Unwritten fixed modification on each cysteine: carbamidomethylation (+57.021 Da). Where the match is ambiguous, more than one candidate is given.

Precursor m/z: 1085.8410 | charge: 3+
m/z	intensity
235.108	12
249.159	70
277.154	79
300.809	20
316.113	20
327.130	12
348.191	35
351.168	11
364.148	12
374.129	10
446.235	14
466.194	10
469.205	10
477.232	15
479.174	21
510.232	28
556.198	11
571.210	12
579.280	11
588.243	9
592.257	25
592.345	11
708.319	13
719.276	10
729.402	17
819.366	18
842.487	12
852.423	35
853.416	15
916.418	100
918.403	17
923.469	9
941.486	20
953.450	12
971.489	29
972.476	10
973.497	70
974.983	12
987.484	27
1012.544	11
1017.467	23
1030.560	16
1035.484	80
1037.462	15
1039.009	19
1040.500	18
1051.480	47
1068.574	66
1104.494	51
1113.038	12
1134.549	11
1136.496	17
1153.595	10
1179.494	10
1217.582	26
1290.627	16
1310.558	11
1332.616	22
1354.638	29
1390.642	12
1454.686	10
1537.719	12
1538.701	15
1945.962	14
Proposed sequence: IYAEDPDNNFMPGAGPLVHLSTPPPDM(ox)STR [probable]
Calculated monoisotopic mass: 3254.5012 Da; Mass error: -0.0 ppm; Measured neutral mass: 3254.501 Da; Residues the ladder does not order: I1-Y2, P6-F10, P12-V18, P24-D26, M27-R30
Annotated peaks: y4 (510.232); y7 (819.366); y8 (916.418); y9 (1017.467); y10 (1104.494); y11 (1217.582); y12 (1354.638); y19 (1945.962); y19^2 (973.497); y20^2 (1039.009); y25^2 (1332.616); b2 (277.154); b3 (348.191); b4 (477.232); b5 (592.257); b10 (1179.494); y4-64 (446.235); y10-64 (1040.500); y16-17^2 (852.423); y19-64^2 (941.486); a2 (249.159); internal YA (235.108); internal AED (316.113); internal PDN (327.130); internal YAE (364.148); internal YAED (479.174); internal PDNNF (588.243); internal PDNNFM (719.276)

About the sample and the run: Source organism: Rattus norvegicus. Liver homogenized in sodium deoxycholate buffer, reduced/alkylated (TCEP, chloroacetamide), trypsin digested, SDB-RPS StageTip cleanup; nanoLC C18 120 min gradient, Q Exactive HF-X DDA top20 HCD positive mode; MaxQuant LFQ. Recorded for this sample: strain: Sprague-Dawley; material: liver; treatment: none (standard diet alone); dose: 0 mg/kg body weight; medium: standard diet; time: 12 weeks. Enzymatic digestion was performed using trypsin. The method of fragmentation was HCD.